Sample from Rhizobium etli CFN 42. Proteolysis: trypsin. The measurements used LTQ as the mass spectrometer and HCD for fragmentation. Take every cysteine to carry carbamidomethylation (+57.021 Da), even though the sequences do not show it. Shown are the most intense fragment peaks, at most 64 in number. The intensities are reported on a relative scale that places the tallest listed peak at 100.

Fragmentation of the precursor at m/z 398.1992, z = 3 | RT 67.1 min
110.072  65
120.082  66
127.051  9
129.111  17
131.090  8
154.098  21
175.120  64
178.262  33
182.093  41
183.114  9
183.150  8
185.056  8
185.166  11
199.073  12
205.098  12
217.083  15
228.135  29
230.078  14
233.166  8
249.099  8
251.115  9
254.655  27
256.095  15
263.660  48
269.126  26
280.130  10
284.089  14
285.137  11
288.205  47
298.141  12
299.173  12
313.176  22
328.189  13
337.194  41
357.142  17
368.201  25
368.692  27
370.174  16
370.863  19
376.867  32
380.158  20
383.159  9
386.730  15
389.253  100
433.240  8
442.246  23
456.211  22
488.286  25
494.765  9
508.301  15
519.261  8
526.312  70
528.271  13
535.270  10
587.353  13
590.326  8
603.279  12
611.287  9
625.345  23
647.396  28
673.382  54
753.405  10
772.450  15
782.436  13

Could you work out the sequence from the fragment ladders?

The precursor m/z of 398.1992 at charge 3+ translates to a neutral mass of 1191.576 Da.

y ladder from the C-terminus, baseline water + proton = 19.018:
y1 175.120: +156.102 = R
y2 288.205: +113.085 = L/I
y3 389.253: +101.048 = T
y4 526.312: +137.059 = H
y5 673.382: +147.070 = F
y6 772.450: +99.068 = V
From the last y ion to the intact peptide (MH+): 420.13 = a gap, not read here

Reading, N- to C-terminus: [gap 420.13]VFHTLR (unresolved stretches are given as masses). Mass does not tell L from I, so L stands for either.

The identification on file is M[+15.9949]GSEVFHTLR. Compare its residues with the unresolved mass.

420.13 = M[+15.9949]GSE (calculated 420.131)
The peptide's calculated mass is 1191.571 Da.

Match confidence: near certain
Fragment annotation:
175.120  y_1
288.205  y_2
389.253  y_3
526.312  y_4
263.660  y_4^2
673.382  y_5
337.194  y_5^2
772.450  y_6
386.730  y_6^2
494.765  y_8^2
508.301  y_4-H2O
254.655  y_4-H2O^2
328.189  y_5-H2O^2
442.246  y_7-H2O^2
357.142  b_4-CH4SO
456.211  b_5-CH4SO
603.279  b_6-CH4SO
376.867  prec-CH4SO^3
199.073  int(SE-H2O)
217.083  int(SE)
285.137  int(FH)
110.072  imm H
120.082  imm F